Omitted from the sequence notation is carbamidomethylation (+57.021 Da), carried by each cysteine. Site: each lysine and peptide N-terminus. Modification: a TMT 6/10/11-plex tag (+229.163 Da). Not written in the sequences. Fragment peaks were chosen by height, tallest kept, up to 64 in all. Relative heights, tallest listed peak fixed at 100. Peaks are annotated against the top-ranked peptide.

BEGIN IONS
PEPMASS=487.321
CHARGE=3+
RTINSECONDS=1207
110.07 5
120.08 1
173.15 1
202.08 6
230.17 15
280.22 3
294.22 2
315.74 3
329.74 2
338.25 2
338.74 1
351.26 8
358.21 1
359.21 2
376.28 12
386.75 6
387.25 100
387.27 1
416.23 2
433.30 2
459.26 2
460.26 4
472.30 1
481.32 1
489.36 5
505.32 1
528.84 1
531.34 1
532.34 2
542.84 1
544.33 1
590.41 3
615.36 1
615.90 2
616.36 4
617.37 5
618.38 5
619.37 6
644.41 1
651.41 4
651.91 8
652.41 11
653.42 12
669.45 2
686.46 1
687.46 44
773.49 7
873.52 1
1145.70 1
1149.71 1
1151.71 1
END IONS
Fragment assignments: 230.17 cleaved tag | 294.22 b1++ | 329.74 b2++ | 376.28 y1 | 387.25 b3++ | 481.32 parent-H2O+++ | 489.36 y2 | 542.84 b6++ | 590.41 y3 | 669.45 y4-H2O | 687.46 y4 | 773.49 b3 | 873.52 y6
Top hit: KADPTIK (confidence 0.99)
Modified residues: only the fixed ones | Formula: C58[13C]12H121N12[15N]3O17 | Matched intensity: 62% | Bond coverage: 6 of 6 | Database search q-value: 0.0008 | Protein: Ring-cleaving dioxygenase (EU348_06775, A0A411DKK7) | Residues: 163-169 | Residues whose order the peaks leave open: none

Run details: Sample organism: Chryseobacterium sp. P567. Sample details: strain: WX1; material: cells; time: 24 h; medium: doxycycline degradation medium. Digest: trypsin. The peptide ions were fragmented by HCD; the mass spectrometer was Orbitrap Exploris 480.